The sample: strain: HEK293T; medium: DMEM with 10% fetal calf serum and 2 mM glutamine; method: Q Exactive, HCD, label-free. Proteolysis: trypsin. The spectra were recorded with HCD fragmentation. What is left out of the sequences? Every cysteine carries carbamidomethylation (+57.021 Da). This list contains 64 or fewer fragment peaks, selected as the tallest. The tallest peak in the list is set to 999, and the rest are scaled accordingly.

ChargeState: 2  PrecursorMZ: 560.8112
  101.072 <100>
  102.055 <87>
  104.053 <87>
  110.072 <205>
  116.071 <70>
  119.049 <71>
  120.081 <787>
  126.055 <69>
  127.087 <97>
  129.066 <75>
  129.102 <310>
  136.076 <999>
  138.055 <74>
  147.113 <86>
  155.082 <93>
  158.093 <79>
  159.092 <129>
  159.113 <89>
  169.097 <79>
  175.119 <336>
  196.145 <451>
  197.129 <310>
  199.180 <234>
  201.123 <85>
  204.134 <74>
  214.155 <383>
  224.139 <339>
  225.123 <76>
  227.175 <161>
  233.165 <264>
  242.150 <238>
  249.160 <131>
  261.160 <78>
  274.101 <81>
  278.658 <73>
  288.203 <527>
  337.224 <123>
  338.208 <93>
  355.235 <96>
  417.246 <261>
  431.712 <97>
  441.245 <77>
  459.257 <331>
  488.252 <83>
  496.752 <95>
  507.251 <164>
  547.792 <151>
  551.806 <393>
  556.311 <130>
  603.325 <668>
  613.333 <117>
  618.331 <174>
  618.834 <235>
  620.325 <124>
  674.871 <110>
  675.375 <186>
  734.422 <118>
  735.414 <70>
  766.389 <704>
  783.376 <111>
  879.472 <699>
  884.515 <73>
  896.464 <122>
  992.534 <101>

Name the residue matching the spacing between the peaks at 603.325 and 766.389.
Observed difference: 163.064. Matching residue: tyrosine (Y). Residue mass: 163.063.

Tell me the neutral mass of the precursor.
That works out to 1119.608 Da: (m/z − 1.00728) × 2.

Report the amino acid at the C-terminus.
R, arginine.

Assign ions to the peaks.
a1 101.072
imm(E) 102.055
imm(Y) 136.076
y1-NH3 158.093
imm(W) 159.092
y1 175.119
int. LL-CO 199.180
a2 214.155
b2-H2O 224.139
b2-NH3 225.123
int. LL 227.175
b2 242.150
y2 288.203
b3-H2O 337.224
b3-NH3 338.208
b3 355.235
y3 417.246
parent-H2O++ 551.806
y4 603.325
y5 766.389
y6 879.472

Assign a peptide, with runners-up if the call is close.
1) QLLYWELR: 0.99

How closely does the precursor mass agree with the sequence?
The calculated m/z equals 560.8111; accordingly, the error equals +0.1 ppm.